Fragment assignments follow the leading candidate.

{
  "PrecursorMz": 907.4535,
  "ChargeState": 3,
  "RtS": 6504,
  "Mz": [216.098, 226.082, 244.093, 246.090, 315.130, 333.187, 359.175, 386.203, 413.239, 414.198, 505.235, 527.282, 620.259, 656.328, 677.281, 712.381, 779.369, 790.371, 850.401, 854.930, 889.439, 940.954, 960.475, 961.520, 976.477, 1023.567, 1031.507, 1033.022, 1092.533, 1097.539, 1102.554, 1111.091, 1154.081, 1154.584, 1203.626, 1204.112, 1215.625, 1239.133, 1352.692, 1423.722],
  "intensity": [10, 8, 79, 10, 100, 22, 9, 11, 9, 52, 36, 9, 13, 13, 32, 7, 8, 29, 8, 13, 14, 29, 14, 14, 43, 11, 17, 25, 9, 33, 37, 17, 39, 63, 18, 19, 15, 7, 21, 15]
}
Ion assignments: 333.187 is y3 +TGR | 505.235 is y5 +GD | 620.259 is y6 +D | 677.281 is y7 +G | 790.371 is y8 +L | 889.439 is y9 +V | 960.475 is y10 +A | 1031.507 is y11 +A | 1102.554 is y12 +A | 1215.625 is y13 +I | 1352.692 is y14 +H | 1423.722 is y15 +A | 712.381 is y15++ | 854.930 is y18++ +DAV | 940.954 is y20++ +GD | 976.477 is y21++ +A | 1033.022 is y22++ +I | 1097.539 is y23++ +E | 1154.081 is y24++ +I | 1203.626 is y25++ +V | 1239.133 is y26++ +A | 244.093 is b2 +NE | 315.130 is b3 +A | 414.198 is b4 +V | 527.282 is b5 +I | 656.328 is b6 +E | 226.082 is b2-H2O | 216.098 is a2 | 386.203 is a4 | 413.239 is int(EAVI) | 1154.584 is y24++ M+1
Best hit: NEAVIEIAGDDAVAHIAAAVLGDGDTGR
ID confidence: 99%
Could also be: none
Theoretical neutral mass: 2719.3413 Da; Precursor mass error: -1.0 ppm; Intensity explained: 89%; Bonds covered: 20 of 27; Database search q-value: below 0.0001; Protein match: SufBD protein (Pden_3967, A1B939); Protein positions: 272-299; Organism: Paracoccus denitrificans; Observed mass: 2719.339 Da

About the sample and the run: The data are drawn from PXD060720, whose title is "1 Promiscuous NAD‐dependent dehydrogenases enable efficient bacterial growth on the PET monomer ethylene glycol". Source species: Paracoccus denitrificans SD1. Sample details: material: cells. Proteins were subjected to digestion with trypsin. Recorded with HCD fragmentation (instrument: Orbitrap Exploris 480).